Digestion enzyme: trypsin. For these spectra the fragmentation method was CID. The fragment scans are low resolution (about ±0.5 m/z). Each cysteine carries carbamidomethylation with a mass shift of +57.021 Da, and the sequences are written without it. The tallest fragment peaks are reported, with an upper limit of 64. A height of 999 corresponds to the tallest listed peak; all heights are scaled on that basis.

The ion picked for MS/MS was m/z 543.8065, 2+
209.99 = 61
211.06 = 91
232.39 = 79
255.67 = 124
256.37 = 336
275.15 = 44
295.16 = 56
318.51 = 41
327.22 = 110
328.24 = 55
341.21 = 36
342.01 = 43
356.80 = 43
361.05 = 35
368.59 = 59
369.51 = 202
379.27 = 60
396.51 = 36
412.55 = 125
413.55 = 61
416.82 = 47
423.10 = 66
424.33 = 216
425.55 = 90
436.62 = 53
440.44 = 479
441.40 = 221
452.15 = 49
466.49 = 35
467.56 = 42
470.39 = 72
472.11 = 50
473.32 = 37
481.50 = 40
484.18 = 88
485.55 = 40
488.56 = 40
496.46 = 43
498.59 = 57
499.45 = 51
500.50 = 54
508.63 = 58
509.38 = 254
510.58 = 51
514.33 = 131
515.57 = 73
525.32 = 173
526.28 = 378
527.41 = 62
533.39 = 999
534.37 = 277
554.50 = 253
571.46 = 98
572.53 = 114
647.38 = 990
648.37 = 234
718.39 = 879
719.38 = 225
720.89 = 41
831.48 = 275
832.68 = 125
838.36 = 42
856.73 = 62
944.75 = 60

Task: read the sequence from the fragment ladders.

Precursor m/z 543.8065, charge 2+, neutral mass 1085.598 Da.

Start at 19.018 (water plus a proton) and follow the y series from the C-terminus:
y2 232.39: +213.37 = possibly G + R, or N + V
y3 379.27: +146.88 = F
y5 533.39: +154.12 = possibly G + P
y6 647.38: +113.99 = N
y7 718.39: +71.01 = A
y8 831.48: +113.09 = L/I
y9 944.75: +113.27 = L/I
Difference between MH+ and the last y ion: 141.86 = a mass that would fit A + A

b ladder, starting at 1.007 for a proton, read from the N-terminus:
b ion 256.37: +255.36 = possibly R + V
b ion 369.51: +113.14 = L/I
b ion 440.44: +70.93 = A
b ion 554.50: +114.06 = N

What the steps support is [141.86]LLAN[154.12]F[213.37]; they leave the rest open. L is written for L/I.

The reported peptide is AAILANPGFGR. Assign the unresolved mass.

141.86: AA, 142.074 by calculation
154.12: PG, 154.074 by calculation
213.37: GR, 213.123 by calculation
The peptide's calculated mass is 1085.598 Da.

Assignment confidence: confident, 99%
Ions assigned: 232.39 [y2], 379.27 [y3], 533.39 [y5], 647.38 [y6], 718.39 [y7], 831.48 [y8], 944.75 [y9], 256.37 [b3], 369.51 [b4], 440.44 [b5], 554.50 [b6], 534.37 [y5 13C], 648.37 [y6 13C], 719.38 [y7 13C]